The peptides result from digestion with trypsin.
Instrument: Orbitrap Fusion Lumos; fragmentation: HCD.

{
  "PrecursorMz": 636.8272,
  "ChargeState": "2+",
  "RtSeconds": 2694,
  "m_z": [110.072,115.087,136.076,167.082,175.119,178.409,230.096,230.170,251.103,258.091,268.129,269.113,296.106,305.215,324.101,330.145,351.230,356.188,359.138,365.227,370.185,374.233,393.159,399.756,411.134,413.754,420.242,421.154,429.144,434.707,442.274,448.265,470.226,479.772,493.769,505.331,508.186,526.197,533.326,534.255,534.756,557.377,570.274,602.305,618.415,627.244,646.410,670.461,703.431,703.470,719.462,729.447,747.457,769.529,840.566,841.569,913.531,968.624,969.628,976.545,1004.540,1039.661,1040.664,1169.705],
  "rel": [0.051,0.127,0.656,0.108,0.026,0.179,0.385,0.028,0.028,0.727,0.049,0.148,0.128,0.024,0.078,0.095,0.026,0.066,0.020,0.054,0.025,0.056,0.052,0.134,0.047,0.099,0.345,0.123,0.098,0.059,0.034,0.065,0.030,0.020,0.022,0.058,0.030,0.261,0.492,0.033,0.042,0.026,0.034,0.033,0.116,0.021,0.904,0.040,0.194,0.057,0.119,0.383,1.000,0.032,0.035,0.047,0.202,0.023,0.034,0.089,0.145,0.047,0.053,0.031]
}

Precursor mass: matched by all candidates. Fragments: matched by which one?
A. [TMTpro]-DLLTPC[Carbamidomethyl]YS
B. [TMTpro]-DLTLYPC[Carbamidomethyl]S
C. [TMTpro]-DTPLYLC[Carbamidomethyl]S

The answer is A, [TMTpro]-DLLTPC[Carbamidomethyl]YS. Totals of matched b and y ions: 9 for A, 4 for B and 1 for C.

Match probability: 0.99
Peak assignments: 269.113 [y(2)], 429.144 [y(3)], 526.197 [y(4)], 627.244 [y(5)], 420.242 [b(1)], 533.326 [b(2)], 646.410 [b(3)], 747.457 [b(4)], 1004.540 [b(6)], 251.103 [y(2)-H2O], 411.134 [y(3)-H2O], 508.186 [y(4)-H2O], 729.447 [b(4)-H2O], 505.331 [a(2)], 618.415 [a(3)], 719.462 [a(4)], 976.545 [a(6)], 230.096 [internal PC[Carbamidomethyl]-CO], 258.091 [internal PC[Carbamidomethyl]], 296.106 [internal C[Carbamidomethyl]Y-CO], 324.101 [internal C[Carbamidomethyl]Y], 359.138 [internal TPC[Carbamidomethyl]], 421.154 [internal PC[Carbamidomethyl]Y], 136.076 [Imm-Y], 305.215 [tag ion]